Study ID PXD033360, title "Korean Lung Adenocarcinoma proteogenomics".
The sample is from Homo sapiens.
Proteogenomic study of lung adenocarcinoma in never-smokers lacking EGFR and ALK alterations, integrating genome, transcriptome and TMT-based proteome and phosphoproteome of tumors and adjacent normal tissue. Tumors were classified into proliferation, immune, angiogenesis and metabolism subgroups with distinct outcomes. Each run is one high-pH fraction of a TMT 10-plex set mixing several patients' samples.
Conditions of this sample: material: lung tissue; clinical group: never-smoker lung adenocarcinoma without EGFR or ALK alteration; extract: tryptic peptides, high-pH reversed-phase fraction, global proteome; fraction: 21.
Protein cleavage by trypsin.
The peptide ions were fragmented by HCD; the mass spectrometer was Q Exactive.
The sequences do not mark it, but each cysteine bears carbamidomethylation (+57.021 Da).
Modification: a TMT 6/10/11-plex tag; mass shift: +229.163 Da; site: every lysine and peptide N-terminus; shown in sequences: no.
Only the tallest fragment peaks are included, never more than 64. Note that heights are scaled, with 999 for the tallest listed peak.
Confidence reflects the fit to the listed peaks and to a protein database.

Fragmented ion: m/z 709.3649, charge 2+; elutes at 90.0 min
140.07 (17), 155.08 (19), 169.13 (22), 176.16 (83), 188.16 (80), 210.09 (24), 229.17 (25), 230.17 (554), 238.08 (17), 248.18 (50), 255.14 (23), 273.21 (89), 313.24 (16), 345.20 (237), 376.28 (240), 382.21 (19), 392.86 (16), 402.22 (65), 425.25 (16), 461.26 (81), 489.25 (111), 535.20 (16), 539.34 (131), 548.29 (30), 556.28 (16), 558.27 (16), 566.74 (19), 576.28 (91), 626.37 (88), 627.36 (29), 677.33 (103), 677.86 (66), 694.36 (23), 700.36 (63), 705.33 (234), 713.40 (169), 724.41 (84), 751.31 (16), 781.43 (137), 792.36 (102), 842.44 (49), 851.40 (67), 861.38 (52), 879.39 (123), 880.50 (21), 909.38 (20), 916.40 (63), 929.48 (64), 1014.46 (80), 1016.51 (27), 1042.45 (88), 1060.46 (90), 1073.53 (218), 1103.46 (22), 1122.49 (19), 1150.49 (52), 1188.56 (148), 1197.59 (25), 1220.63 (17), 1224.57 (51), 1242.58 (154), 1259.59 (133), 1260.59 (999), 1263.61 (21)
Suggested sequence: DGSSESSYK
How sure: confident, 99%
Modifications: only the fixed ones
Formula: C54[13C]8H98N12[15N]2O23
Calculated mass: 1416.7138 Da
Cleavages seen: 8 of 8
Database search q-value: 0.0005
Protein match: Mucin-5AC (MUC5AC, P98088)
Location: 29-37
Taxon: Homo sapiens
Measured neutral mass: 1416.715 Da
Termini: one end was not made by the enzyme
Order not fixed by the main ion series: none
Explained peaks:
230.17	intact tag
345.20	b1
376.28	y1
402.22	b2
461.26	a3
489.25	b3
539.34	y2
548.29	a4
558.27	b4-H2O
576.28	b4
626.37	y3
677.33	a5
700.36	parent-H2O++
705.33	b5
713.40	y4
792.36	b6
842.44	y5
851.40	a7
861.38	b7-H2O
879.39	b7
929.48	y6
1014.46	a8
1016.51	y7
1042.45	b8
1073.53	y8